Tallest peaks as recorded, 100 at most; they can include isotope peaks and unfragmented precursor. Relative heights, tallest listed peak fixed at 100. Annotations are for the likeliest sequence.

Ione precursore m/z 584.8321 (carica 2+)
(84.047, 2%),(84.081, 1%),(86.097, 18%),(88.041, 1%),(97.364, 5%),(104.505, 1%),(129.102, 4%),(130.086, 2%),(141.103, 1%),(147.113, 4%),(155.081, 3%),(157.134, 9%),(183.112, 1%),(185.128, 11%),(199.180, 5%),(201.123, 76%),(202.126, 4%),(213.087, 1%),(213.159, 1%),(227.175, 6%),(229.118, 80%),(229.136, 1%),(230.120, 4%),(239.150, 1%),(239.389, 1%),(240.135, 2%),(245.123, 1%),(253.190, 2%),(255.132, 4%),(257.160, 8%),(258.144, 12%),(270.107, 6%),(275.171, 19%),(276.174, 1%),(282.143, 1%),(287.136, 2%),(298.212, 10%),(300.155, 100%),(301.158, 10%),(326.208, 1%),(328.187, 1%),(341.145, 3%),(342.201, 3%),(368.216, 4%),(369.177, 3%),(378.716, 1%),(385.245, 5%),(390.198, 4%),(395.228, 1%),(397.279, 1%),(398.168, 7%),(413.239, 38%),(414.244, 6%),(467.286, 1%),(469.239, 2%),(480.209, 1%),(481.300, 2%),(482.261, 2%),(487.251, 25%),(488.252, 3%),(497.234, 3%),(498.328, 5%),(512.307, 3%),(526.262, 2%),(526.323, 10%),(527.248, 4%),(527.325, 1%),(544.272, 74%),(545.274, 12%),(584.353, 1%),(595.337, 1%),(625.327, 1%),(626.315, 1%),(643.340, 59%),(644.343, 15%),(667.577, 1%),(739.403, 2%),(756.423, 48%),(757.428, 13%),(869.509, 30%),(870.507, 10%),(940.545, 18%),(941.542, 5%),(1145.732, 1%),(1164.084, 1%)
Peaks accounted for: 300.155: b3, 229.118: b2, 201.123: a2, 544.272: y5, 643.340: y6, 756.423: y7, 413.239: b4, 869.509: y8, 487.251: y4, 275.171: y2, 940.545: y9, 86.097: immonium L/I, 644.343: y6 13C, 757.428: y7 13C, 545.274: y5 13C, 258.144: y2-NH3, 185.128: internal LA, 301.158: b3 13C, 526.323: b5, 870.507: y8 13C, 298.212: internal LAL, 157.134: internal LA-CO, 257.160: y2-H2O, 398.168: internal GPDQ, 270.107: internal GPD, 414.244: b4 13C, 227.175: internal LL, 385.245: a4, 199.180: internal LL-CO, 941.542: y9 13C, 498.328: a5, 527.248: y5-NH3, 390.198: y3, 147.113: y1, 202.126: a2 13C, 230.120: b2 13C, 129.102: y1-H2O, 341.145: internal PDQ, 369.177: internal VGPD, 155.081: internal GP, 488.252: y4 13C, 526.262: y5-H2O, 469.239: y4-H2O, 130.086: y1-NH3, 739.403: y7-NH3, 395.228: b4-H2O, 276.174: y2 13C, 397.279: internal ALLV, 84.081: immonium K-NH3, 625.327: y6-H2O, 88.041: a1, 378.716: y7++, 626.315: y6-NH3, 213.087: internal PD, 282.143: b3-H2O, 527.325: b5 13C, 213.159: internal LV
Top candidate: DLALLVGPDQK - almost certain, 99%
PTMs: none
Molecular formula: C52H89N13O17
Calculated monoisotopic mass: 1167.6499 Da
Error: -0.2 ppm
Share of listed intensity explained: 94%
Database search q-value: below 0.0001
Precursor neutral mass: 1167.650 Da
Residues whose order the peaks leave open: D1-L2

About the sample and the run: Sample from Paracoccus denitrificans SD1. Sample conditions: material: cells. Proteins were proteolysed with trypsin. Mass spectrometer Orbitrap Exploris 480, fragmentation HCD.